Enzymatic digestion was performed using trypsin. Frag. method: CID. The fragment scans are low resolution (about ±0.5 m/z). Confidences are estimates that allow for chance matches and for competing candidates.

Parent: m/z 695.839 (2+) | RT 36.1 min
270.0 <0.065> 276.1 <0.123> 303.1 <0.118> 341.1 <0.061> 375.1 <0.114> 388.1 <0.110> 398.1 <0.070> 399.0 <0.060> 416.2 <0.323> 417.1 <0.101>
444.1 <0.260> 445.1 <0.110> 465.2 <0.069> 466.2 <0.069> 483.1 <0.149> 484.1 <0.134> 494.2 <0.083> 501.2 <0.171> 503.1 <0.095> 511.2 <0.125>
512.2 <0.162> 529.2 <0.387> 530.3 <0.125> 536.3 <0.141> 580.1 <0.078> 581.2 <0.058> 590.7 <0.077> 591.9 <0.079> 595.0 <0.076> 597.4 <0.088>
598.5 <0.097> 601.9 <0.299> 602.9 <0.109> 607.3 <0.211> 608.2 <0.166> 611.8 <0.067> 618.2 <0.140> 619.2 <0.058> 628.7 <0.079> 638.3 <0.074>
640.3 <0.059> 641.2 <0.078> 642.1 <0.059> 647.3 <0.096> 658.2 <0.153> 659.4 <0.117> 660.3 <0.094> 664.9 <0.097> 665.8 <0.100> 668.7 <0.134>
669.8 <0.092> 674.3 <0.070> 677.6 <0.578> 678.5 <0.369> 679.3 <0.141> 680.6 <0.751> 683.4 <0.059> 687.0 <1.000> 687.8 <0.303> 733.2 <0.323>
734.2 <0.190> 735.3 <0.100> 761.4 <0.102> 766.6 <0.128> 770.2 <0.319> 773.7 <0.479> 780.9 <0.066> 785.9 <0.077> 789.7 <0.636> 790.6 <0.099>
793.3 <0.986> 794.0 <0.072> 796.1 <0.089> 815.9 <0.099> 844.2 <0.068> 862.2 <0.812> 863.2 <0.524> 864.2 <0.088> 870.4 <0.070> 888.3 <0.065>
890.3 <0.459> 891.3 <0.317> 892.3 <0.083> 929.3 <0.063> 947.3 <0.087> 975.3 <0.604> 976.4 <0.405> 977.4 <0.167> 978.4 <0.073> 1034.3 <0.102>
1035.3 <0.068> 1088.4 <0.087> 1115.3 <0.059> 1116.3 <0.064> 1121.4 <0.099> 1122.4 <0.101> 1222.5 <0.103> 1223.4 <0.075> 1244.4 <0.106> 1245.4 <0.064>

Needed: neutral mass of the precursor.
1389.663 Da, which is the difference m/z − 1.00728 multiplied by 2.

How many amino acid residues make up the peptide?
12 amino acid residues.

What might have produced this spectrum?
1. STNLLEDDQVEK (confidence 0.99)

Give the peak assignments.
  276.1 y2 +EK
  375.1 y3 +V
  503.1 y4 +Q
  618.2 y5 +D
  733.2 y6 +D
  862.2 y7 +E
  975.3 y8 +L
  1088.4 y9 +L
  601.9 y10^2 +N
  303.1 b3 +STN
  416.2 b4 +L
  529.2 b5 +L
  658.2 b6 +E
  888.3 b8 +DD
  1115.3 b10 +QV
  1244.4 b11 +E
  844.2 y7-H2O
  398.1 b4-H2O
  511.2 b5-H2O
  512.2 b5-NH3
  640.3 b6-H2O
  641.2 b6-NH3
  870.4 b8-H2O
  388.1 a4
  501.2 a5
  687.0 parent-H2O^2
  417.1 b4+i
  530.3 b5+i
  619.2 y5+i
  734.2 y6+i
  863.2 y7+i
  976.4 y8+i
  1245.4 b11+i

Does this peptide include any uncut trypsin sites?
No missed cleavages.

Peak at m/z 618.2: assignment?
The signal at m/z 618.2 corresponds to y5, namely the last 5 residues (DQVEK), charge 1+.

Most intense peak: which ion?
The peak at m/z 687.0 comes from parent-H2O^2, that is, the whole peptide after loss of water.